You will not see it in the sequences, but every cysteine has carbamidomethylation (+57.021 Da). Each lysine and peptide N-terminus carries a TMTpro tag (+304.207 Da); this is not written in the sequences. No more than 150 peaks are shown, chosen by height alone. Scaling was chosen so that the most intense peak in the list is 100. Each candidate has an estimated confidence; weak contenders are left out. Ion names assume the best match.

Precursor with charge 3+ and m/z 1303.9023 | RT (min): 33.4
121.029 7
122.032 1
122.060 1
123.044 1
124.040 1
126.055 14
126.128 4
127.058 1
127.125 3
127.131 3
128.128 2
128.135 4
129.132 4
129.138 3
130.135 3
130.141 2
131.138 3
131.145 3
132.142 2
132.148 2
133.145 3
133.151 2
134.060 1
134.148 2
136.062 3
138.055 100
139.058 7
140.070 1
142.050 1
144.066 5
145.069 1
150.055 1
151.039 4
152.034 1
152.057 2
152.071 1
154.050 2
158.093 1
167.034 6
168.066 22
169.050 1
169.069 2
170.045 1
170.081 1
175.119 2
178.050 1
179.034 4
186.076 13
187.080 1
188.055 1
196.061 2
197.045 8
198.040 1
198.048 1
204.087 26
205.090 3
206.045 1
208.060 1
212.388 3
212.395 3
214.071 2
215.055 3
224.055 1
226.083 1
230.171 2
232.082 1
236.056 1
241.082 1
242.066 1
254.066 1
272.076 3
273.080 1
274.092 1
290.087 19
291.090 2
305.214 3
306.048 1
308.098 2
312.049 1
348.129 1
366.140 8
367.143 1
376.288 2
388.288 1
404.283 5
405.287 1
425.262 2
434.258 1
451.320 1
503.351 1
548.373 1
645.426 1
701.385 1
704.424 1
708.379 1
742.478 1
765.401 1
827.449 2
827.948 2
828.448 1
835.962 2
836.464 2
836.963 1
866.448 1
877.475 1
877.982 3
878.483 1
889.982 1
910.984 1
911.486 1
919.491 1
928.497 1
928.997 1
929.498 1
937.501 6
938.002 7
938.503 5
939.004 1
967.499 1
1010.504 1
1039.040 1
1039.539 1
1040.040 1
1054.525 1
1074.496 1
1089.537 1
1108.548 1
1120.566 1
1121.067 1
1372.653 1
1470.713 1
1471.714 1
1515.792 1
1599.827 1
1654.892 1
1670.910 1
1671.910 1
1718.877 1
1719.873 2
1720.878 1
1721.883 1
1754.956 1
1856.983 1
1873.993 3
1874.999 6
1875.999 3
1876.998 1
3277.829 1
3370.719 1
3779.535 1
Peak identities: 126.128 -> tag reporter; 127.125 -> tag reporter; 127.131 -> tag reporter; 128.128 -> tag reporter; 128.135 -> tag reporter; 129.132 -> tag reporter; 129.138 -> tag reporter; 130.135 -> tag reporter; 130.141 -> tag reporter; 131.138 -> tag reporter; 131.145 -> tag reporter; 132.142 -> tag reporter; 132.148 -> tag reporter; 133.145 -> tag reporter; 133.151 -> tag reporter; 134.148 -> tag reporter; 138.055 -> ox HexNAc fragment; 139.058 -> ox HexNAc fragment iso1; 144.066 -> ox HexNAc fragment; 145.069 -> ox HexNAc fragment iso1; 168.066 -> ox HexNAc-2H2O; 169.069 -> ox HexNAc-2H2O iso1; 175.119 -> y1; 186.076 -> ox HexNAc-H2O; 187.080 -> ox HexNAc-H2O iso1; 204.087 -> ox HexNAc; 205.090 -> ox HexNAc iso1; 290.087 -> ox NeuGc-H2O; 291.090 -> ox NeuGc-H2O iso1; 305.214 -> cleaved tag; 308.098 -> ox NeuGc; 366.140 -> ox HexHexNAc; 367.143 -> ox HexHexNAc iso1; 376.288 -> a1; 404.283 -> b1; 405.287 -> b1 iso1; 425.262 -> y3; 765.401 -> y7; 835.962 -> Y0^2; 836.464 -> Y0^2 iso1; 836.963 -> Y0^2 iso2; 937.501 -> Y1^2; 938.002 -> Y1^2 iso1; 938.503 -> Y1^2 iso2; 939.004 -> Y1^2 iso3; 1039.040 -> Y2^2; 1039.539 -> Y2^2 iso1; 1040.040 -> Y2^2 iso2; 1054.525 -> y10; 1670.910 -> Y0; 1671.910 -> Y0 iso1; 1873.993 -> Y1; 1874.999 -> Y1 iso1; 1875.999 -> Y1 iso2; 1876.998 -> Y1 iso3
First choice: VVN(HexNAc4Hex5NeuGc2)STTGPGEHLR as its M+2 isotope
P(correct): 90%
Mods: an N-glycan of composition HexNAc4Hex5NeuGc2 on N3
Calculated mass: 3906.6695 Da
Matched intensity: 71%
From protein: Thrombospondin-1 (Thbs1, P35441)
Residues: 1065-1077
Protein's organism: Mus musculus
Neutral mass: 3908.685 Da (M+2 peak)

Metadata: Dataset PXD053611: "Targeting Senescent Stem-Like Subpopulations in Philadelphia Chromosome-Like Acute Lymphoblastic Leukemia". organism=Mus musculus. Experimental condition: run type: fraction series; material: leukemia cells from xenograft; health: CRLF2-rearranged Ph-like B-cell acute lymphoblastic leukemia; treatment: ruxolitinib in vivo; extract: TiO2 phosphopeptide enrichment; mixed channels: ruxolitinib 0, 3, 7, 28, 56 days in two xenograft models; fraction: 8. Peptides were generated by digestion with trypsin. Mass spectrometer Q Exactive HF, fragmentation HCD.